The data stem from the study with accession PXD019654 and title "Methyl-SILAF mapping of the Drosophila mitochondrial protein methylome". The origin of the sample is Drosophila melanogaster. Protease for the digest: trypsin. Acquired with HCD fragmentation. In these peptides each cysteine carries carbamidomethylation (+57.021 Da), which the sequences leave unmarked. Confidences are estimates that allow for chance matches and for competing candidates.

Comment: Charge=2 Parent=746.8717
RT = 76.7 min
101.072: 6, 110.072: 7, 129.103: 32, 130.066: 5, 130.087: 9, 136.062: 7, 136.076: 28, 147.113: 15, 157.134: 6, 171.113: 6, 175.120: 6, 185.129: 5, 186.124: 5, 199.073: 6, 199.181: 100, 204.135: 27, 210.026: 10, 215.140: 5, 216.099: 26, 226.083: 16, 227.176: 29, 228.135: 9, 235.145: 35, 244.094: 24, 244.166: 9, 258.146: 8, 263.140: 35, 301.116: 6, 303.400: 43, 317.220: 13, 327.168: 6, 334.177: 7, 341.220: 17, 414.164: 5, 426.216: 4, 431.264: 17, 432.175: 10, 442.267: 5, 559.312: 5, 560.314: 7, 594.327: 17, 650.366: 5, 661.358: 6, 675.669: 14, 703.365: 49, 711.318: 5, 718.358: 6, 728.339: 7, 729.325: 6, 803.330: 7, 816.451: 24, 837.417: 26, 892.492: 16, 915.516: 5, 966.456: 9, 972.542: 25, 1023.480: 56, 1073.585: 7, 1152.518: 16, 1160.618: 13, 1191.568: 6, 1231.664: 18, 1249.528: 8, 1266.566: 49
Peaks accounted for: {"147.113": "y1 +K", "204.135": "y2 +G", "317.220": "y3 +L", "431.264": "y4 +N", "594.327": "y5 +Y", "837.417": "y7 +NE", "966.456": "y8 +E", "1023.480": "y9 +G", "1152.518": "y10 +E", "1266.566": "y11 +N", "227.176": "b2 +LI", "341.220": "b3 +N", "129.103": "y1-H2O", "130.087": "y1-NH3", "186.124": "y2-H2O", "1249.528": "y11-NH3", "199.181": "a2", "171.113": "internal-LG", "216.099": "internal-NE-CO", "226.083": "internal-NE-H2O", "228.135": "internal-IN", "244.094": "internal-NE", "301.116": "internal-NEG", "136.076": "imm Y"}
Rank 1: LINEGENEYNLGK, 99%
Mods: none; Chemical formula: C64H101N17O24; Calculated monoisotopic mass: 1491.7205 Da; Mass error: +5.6 ppm; Cleavages seen: 10 of 12; Protein: LD06441p (mRpS35, Q9VZX6); Protein positions: 302-314; Neutral mass: 1491.729 Da; Stretches of unproven order: N7-E8